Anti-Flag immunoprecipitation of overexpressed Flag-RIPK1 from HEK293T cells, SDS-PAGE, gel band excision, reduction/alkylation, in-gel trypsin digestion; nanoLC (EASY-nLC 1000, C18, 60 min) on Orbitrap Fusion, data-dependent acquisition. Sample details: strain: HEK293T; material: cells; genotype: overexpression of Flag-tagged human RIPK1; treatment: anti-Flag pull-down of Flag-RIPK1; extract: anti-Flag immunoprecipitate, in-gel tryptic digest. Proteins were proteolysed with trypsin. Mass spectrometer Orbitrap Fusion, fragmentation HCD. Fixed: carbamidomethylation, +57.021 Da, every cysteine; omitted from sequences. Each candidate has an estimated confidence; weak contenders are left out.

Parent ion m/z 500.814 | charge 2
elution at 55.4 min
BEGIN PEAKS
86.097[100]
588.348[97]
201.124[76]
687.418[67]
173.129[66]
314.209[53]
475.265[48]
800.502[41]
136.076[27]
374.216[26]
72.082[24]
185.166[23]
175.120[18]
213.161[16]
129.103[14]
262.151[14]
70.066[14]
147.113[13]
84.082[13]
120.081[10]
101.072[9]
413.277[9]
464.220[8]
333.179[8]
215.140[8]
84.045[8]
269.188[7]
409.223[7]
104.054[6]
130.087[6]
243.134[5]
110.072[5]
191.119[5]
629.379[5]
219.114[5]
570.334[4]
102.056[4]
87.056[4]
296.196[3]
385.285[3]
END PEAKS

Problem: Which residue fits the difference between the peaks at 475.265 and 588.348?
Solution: The gap equals 113.083 and corresponds to leucine or isoleucine (L/I), which has a residue mass of 113.084.

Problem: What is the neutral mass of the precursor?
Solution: Computed: 999.613 Da. Method: (m/z − 1.00728) × 2.

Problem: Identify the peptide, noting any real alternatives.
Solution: SLLVLTGAAR
How sure: 99%

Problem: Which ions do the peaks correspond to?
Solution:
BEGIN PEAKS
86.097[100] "imm L/I"
588.348[97] "y(6)+"
201.124[76] "b(2)+"
687.418[67] "y(7)+"
173.129[66] "a(2)+"
314.209[53] "b(3)+"
475.265[48] "y(5)+"
800.502[41] "y(8)+"
136.076[27] "?"
374.216[26] "y(4)+"
72.082[24] "imm V"
185.166[23] "internal LV-CO"
175.120[18] "y(1)+"
213.161[16] "internal LV"
129.103[14] "?"
262.151[14] "?"
70.066[14] "?"
147.113[13] "?"
84.082[13] "?"
120.081[10] "?"
101.072[9] "?"
413.277[9] "b(4)+"
464.220[8] "?"
333.179[8] "?"
215.140[8] "internal LT"
84.045[8] "?"
269.188[7] "?"
409.223[7] "?"
104.054[6] "?"
130.087[6] "?"
243.134[5] "?"
110.072[5] "?"
191.119[5] "?"
629.379[5] "?"
219.114[5] "?"
570.334[4] "y(6)-H2O+"
102.056[4] "?"
87.056[4] "?"
296.196[3] "b(3)-H2O+"
385.285[3] "a(4)+"
END PEAKS

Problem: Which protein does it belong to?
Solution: Alpha-ketoglutarate-dependent dioxygenase alkB homolog 4 (ALKBH4, Q9NXW9), residues 240 to 249.